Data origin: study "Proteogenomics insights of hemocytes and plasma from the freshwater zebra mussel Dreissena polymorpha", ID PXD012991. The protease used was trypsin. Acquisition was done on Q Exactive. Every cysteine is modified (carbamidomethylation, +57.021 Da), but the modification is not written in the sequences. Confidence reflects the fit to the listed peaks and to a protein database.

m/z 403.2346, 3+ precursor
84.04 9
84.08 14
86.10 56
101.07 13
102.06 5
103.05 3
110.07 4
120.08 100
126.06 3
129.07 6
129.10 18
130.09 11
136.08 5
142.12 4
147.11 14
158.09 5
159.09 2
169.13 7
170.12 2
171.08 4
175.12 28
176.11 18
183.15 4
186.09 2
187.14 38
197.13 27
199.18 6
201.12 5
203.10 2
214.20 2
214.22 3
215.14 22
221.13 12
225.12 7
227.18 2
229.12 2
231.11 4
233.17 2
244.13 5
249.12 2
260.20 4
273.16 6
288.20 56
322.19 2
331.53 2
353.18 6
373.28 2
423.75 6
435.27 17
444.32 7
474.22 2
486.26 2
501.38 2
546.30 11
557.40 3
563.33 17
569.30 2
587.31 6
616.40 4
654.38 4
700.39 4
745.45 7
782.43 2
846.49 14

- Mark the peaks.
  147.11 [y1]; 260.20 [y2]; 373.28 [y3]; 187.14 [y3^2+]; 501.38 [y4]; 616.40 [y5]; 745.45 [y6]; 846.49 [y7]; 423.75 [y7^2+]; 249.12 [b2]; 129.10 [y1-18]; 130.09 [y1-17]; 231.11 [b2-18]; 221.13 [a2]; 197.13 [int(TL-18)]; 199.18 [int(LL-28)]; 215.14 [int(TL)]; 227.18 [int(LL)]; 244.13 [int(DK)]; 474.22 [int(TEDK)]; 486.26 [int(EDKL)]; 84.04 [imm(E-18)]; 84.08 [imm(K-17)]; 86.10 [imm(L/I)]; 102.06 [imm(E)]; 120.08 [imm(F)]

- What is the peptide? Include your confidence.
  FTLTEDKLLK
Conf.: 99%
Not ruled out: n/a

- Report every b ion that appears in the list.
  b2.

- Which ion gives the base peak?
  At m/z 120.08 the ion is imm(F), which denotes the immonium ion of phenylalanine.